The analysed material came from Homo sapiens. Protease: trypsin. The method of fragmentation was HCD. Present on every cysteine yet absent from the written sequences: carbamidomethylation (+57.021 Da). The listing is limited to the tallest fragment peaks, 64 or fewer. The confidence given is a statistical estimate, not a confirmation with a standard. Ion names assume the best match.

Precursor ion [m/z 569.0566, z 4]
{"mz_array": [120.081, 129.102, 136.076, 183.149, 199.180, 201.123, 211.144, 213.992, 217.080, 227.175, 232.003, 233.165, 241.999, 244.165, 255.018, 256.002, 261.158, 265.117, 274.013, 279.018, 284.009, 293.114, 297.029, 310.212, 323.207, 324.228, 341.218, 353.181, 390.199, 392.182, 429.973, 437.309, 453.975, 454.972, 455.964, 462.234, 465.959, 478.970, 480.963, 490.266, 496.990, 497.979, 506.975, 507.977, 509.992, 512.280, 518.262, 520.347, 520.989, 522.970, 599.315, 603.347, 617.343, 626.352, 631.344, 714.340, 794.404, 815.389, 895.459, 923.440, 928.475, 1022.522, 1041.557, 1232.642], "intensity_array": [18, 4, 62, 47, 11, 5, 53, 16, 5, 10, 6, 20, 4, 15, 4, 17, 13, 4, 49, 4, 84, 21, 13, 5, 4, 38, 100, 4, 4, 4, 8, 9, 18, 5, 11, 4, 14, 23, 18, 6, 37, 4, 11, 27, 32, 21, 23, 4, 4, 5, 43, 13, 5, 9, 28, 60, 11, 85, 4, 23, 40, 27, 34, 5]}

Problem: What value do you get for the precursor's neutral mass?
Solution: 2272.197 Da, found by subtracting 1.00728 from the m/z and multiplying the difference by 4.

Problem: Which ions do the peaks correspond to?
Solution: y2 +PK (244.165), y3 +P (341.218), y5 +GN (512.280), y6 +S (599.315), y7 +D (714.340), y8 +T (815.389), y9 +I (928.475), y10 +I (1041.557), y12++ +PI (626.352), b2 +FL (261.158), b3 +E (390.199), b5 +AG (518.262), b6 +I (631.344), b7 +Y (794.404), b8 +E (923.440), b9 +V (1022.522), b11 +PI (1232.642), y1-H2O (129.102), y3-H2O (323.207), y12-H2O++ (617.343), a2 (233.165), a5 (490.266), a6 (603.347), a8 (895.459), int PI-CO (183.149), int II-CO (199.180), int PI (211.144), int TD (217.080), int II (227.175), int YE-CO (265.117), int YE (293.114), int VPI (310.212), int PII (324.228), int YEV (392.182), int PIII (437.309), imm. F (120.081), imm. Y (136.076)

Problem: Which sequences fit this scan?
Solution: FLEAGIYEVPIIITDSGNPPK [firm]

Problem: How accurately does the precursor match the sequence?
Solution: Since the calculated m/z is 569.0571, the error works out to -0.8 ppm.

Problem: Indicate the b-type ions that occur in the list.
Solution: b2, b3, b5, b6, b7, b8, b9 and b11.